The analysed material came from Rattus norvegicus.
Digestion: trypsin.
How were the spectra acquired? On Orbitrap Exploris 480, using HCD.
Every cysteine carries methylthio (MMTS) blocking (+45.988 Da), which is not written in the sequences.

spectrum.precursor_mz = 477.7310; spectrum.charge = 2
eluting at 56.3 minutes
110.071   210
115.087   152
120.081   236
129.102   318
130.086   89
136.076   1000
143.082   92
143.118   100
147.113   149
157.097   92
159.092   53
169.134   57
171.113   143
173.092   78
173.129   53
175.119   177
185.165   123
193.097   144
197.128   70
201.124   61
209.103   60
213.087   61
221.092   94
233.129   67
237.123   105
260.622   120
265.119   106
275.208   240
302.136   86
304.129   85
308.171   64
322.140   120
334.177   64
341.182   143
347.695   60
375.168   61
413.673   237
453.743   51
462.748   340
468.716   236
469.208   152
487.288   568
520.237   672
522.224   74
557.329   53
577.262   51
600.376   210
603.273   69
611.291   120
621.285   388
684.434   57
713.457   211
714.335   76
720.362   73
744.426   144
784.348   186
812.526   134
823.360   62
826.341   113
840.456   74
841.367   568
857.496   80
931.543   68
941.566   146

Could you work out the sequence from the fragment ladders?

Since the precursor at m/z 477.7310 has charge 2+, its neutral mass is 953.447 Da.

y ions read from the C-terminal end; the starting point is water plus a proton (19.018):
y1 175.119: +156.101 = R
y? 520.237: +345.118 = an open gap
y? 621.285: +101.048 = T
y? 784.348: +163.063 = Y
y? 841.367: +57.019 = G
From the last y ion up to MH+: 113.09 = L/I

b ladder, read from the N-terminal end, beginning with a proton (1.007):
b2 171.113: +170.106 = a gap (could be A + V, or G + L/I, in either order)
b3 334.177: +163.064 = Y

Sequence with mass gaps: LGYT<gap 345.118>R. Read L as L or I.

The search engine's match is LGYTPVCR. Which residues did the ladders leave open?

345.118: PVC(mmts), 345.118 by calculation
Total: 953.446 Da calculated, 953.447 Da from the precursor.

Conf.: high
Ions assigned:
| m/z | ion |
|---|---|
| 136.076 | Y immonium |
| 143.118 | a2 |
| 171.113 | b2 |
| 175.119 | y1 |
| 260.622 | y4^2+ |
| 304.129 | int GYT-18 |
| 322.140 | int GYT |
| 334.177 | b3 |
| 520.237 | y4 |
| 603.273 | y5-18 |
| 621.285 | y5 |
| 784.348 | y6 |
| 823.360 | y7-18 |
| 841.367 | y7 |